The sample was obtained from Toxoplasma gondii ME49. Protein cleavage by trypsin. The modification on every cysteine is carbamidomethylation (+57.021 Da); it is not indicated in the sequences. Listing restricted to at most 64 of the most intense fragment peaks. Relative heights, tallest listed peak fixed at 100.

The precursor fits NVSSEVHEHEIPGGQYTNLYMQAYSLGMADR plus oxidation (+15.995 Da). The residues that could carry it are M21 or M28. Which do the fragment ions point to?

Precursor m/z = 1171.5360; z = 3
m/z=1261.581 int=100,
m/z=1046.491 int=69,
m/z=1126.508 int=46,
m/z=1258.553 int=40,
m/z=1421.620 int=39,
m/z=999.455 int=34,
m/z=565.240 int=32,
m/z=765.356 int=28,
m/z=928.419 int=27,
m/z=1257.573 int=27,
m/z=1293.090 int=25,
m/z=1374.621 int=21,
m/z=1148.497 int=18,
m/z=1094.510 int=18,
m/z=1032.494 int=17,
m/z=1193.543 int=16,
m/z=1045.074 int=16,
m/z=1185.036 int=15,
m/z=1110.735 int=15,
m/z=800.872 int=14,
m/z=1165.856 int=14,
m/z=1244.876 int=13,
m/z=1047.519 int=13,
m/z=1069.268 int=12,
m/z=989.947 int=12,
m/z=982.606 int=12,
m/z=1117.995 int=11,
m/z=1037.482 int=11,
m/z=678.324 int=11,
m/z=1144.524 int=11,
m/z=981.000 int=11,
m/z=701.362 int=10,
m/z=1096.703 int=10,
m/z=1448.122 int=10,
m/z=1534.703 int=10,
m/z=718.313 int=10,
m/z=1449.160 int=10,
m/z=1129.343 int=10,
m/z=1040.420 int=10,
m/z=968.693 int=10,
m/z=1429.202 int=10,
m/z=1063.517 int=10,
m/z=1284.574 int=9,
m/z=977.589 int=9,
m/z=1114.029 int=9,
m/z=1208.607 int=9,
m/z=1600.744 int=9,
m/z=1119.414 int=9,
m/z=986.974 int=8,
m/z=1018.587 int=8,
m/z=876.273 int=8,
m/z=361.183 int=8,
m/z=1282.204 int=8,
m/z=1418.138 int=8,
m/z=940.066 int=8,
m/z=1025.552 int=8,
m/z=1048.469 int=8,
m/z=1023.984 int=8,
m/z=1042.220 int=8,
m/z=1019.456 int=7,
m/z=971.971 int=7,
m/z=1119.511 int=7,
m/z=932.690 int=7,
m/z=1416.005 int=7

Ion(s) y5 at 565.240, y7 at 765.356 and y9 at 999.455: match for M28, no match for M21. M28 carries the modification: NVSSEVHEHEIPGGQYTNLYMQAYSLGM(ox)ADR.

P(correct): 0.99
Annotation: 361.183 [y3], 565.240 [y5], 678.324 [y6], 701.362 [y7-CH4SO], 765.356 [y7], 800.872 [b15++], 928.419 [y8], 989.947 [b18++], 999.455 [y9], 1019.456 [b9], 1037.482 [b19-H2O++], 1046.491 [b19++], 1063.517 [y10-CH4SO], 1094.510 [y20-CH4SO++], 1117.995 [y20-NH3++], 1119.511 [b20-NH3++], 1126.508 [y20++], 1148.497 [b10], 1165.856 [precursor-NH3+++], 1185.036 [b21-NH3++], 1193.543 [b21++], 1257.573 [b22++], 1258.553 [y11], 1261.581 [b11], 1284.574 [b23-NH3++], 1293.090 [b23++], 1374.621 [b24++], 1418.138 [b25++], 1421.620 [y12], 1449.160 [y25++], 1534.703 [y13], 1600.744 [b15]